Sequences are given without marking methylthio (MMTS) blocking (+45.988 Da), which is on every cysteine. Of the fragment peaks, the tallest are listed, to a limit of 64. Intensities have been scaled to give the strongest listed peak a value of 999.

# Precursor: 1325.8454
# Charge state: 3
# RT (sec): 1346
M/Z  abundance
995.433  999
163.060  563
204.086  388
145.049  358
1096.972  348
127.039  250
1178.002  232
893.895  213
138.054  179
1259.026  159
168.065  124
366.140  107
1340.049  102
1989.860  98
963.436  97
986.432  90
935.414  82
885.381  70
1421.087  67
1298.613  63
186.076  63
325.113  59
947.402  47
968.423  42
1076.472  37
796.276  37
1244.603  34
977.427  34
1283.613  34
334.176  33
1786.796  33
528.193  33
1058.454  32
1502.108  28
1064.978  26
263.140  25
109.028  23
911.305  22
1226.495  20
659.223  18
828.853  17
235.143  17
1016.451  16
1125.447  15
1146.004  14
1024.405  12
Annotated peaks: [(138.05, "ox HexNAc fragment"), (168.07, "ox HexNAc-2H2O"), (186.08, "ox HexNAc-H2O"), (204.09, "ox HexNAc"), (235.14, "a2"), (263.14, "b2"), (334.18, "b3"), (366.14, "ox HexHexNAc"), (528.19, "ox Hex2HexNAc"), (659.22, "y5"), (796.28, "y6"), (893.90, "Y0²⁺"), (911.31, "y7"), (995.43, "Y1²⁺"), (1024.41, "y8"), (1096.97, "Y2²⁺"), (1125.45, "y9"), (1178.00, "Y3²⁺"), (1226.50, "y10"), (1259.03, "Y4²⁺"), (1340.05, "Y5²⁺"), (1786.80, "Y0"), (1989.86, "Y1")]
Call: VYAIN(+2188.74)TTLDHSECM(+15.99)K, probability 0.90
Modifications: an N-glycan of composition HexNAc2Hex11 on N5 and oxidation on M14
Theoretical neutral mass: 3974.5134 Da
Intensity explained: 61%
Backbone bonds with an ion: 8 of 14
Protein match: 1,3-beta-glucanosyltransferase GAS1 (GAS1, P22146)
Protein's organism: Saccharomyces cerevisiae

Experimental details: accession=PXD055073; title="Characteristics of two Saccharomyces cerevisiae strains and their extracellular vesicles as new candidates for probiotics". The sample analysed here came from Saccharomyces cerevisiae. The sample: material: extracellular vesicles. enzyme=trypsin. MS/MS acquired on Q Exactive.